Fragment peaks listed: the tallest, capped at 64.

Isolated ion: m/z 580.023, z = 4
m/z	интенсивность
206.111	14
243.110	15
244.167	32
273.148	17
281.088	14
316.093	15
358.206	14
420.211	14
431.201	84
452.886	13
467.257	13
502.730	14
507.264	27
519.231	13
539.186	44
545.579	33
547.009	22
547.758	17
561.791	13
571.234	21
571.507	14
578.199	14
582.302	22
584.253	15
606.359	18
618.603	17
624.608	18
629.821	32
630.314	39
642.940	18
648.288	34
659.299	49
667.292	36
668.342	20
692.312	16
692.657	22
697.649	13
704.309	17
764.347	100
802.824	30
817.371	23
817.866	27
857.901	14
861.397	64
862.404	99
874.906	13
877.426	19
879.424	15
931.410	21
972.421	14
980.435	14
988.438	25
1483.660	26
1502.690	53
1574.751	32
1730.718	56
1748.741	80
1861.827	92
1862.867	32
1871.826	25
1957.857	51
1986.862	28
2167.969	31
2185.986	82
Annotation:
- y2, 244.167
- y5, 606.359
- y10²⁺, 629.821
- y10³⁺, 420.211
- y12, 1502.690
- y13²⁺, 817.371
- y14, 1748.741
- y15, 1861.827
- y15²⁺, 931.410
- y16²⁺, 988.438
- y16³⁺, 659.299
- y17³⁺, 692.312
- b3, 243.110
- b15³⁺, 571.234
- y14-H2O, 1730.718
- y16-H2O, 1957.857
- y18-NH3, 2185.986
- b7-NH3, 667.292
- y13²⁺ 13C, 817.866
ID: GGQVNLDMEDHRDEDFSKPK (90%)
Modifications: none; Elemental formula: C96H149N29O36S; Calculated mass: 2316.0441 Da; Matched intensity: 39%; Stretches of unproven order: G1-Q3, E9-D10, H11-D15, F16-K18, P19-K20

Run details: Enzyme: trypsin. The mass spectrometer used for acquisition was timsTOF Pro.